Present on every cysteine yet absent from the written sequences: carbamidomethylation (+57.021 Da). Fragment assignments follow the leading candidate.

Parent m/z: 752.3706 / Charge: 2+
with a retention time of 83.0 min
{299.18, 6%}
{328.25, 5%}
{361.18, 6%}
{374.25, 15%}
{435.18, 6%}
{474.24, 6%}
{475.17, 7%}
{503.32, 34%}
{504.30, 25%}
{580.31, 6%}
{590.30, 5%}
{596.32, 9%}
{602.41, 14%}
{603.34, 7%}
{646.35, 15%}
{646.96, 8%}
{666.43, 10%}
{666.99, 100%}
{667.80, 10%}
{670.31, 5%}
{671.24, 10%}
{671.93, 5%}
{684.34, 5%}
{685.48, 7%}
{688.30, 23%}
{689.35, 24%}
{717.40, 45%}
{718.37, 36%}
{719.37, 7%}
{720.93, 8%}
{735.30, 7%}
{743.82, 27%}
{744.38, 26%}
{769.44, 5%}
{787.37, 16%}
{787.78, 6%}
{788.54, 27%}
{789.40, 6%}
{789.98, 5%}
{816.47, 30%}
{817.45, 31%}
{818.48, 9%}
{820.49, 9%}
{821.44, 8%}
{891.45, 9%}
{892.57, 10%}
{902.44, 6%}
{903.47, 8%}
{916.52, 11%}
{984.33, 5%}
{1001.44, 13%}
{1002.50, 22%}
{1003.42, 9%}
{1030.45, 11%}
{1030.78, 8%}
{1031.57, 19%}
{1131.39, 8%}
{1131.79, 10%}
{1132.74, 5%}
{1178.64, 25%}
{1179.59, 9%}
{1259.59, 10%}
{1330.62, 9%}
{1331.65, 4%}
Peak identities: 374.25 (y(3) +QAR), 503.32 (y(4) +E), 602.41 (y(5) +V), 717.40 (y(6) +D), 816.47 (y(7) +V), 1030.45 (y(9) +DV), 474.24 (b(5)), 688.30 (b(7) +DV), 787.37 (b(8) +V), 902.44 (b(9) +D), 1001.44 (b(10) +V), 580.31 (y(10)-18^2+), 670.31 (b(7)-18), 769.44 (b(8)-18), 299.18 (a(4)), 603.34 (y(5) iso1)
Putative peptide: GGVIM(ox)DVVDVEQAR
P(correct): 0.90
PTMs: oxidation on M5
Monoisotopic mass: 1502.7399 Da
Mass error: -8.8 ppm
Bonds covered: 6 of 13
Protein: pyridoxal 5'-phosphate synthase (glutamine hydrolyzing) (AB1Y20_006177, A0AB34J3T8)
Residues: 37-50
Measured neutral mass: 1502.727 Da
Order taken from the database: G1-M5, D6-V7, Q12-R14

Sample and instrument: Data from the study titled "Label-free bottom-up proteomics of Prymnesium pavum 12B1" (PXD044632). Organism: Prymnesium parvum. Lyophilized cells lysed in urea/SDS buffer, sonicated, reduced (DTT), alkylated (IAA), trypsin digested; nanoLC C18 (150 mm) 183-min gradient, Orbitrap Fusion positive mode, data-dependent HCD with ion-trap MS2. Sample details: strain: 12B1; material: lyophilized cell pellet; extract: tryptic peptides (urea/SDS lysate). Cleavage enzyme: trypsin. Instrument: Orbitrap Fusion; fragmentation: CID. Fragment m/z values are accurate only to about 0.5.